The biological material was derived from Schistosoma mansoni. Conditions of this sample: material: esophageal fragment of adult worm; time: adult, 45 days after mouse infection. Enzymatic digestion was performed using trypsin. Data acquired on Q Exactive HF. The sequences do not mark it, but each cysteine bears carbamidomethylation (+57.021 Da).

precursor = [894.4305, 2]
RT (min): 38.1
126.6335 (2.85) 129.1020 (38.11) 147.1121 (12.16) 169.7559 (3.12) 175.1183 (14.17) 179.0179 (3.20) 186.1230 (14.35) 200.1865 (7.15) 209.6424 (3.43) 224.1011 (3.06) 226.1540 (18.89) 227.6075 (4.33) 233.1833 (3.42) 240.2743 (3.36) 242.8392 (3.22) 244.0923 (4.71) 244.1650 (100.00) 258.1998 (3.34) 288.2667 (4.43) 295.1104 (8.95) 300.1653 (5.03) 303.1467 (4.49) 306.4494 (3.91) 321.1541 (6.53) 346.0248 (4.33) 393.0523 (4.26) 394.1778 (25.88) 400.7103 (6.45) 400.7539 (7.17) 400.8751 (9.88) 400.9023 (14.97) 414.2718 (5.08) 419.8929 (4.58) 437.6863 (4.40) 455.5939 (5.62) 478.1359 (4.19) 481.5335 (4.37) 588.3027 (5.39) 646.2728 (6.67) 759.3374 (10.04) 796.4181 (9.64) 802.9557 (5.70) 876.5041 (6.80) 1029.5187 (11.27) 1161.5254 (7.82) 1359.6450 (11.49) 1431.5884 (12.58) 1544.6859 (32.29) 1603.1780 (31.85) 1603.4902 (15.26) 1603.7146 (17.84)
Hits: {"GKNECGIESDVNAGIPK": "99%"}
Mods: only the fixed ones
Formula: C73H122N22O28S
Monoisotopic mass: 1786.8520 Da
Mass error: -3.1 ppm
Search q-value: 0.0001
Measured neutral mass: 1786.846 Da
Peak identities:
244.1650,y2+
129.1020,y1-H2O+
1544.6859,b15+
226.1540,y2-H2O+
186.1230,b2+
1431.5884,b14+
147.1121,y1+
1359.6450,y13+
1029.5187,y10+
759.3374,b7+
796.4181,y8-NH3+
646.2728,b6+
414.2718,y4+
300.1653,b3+
244.0923,internal NE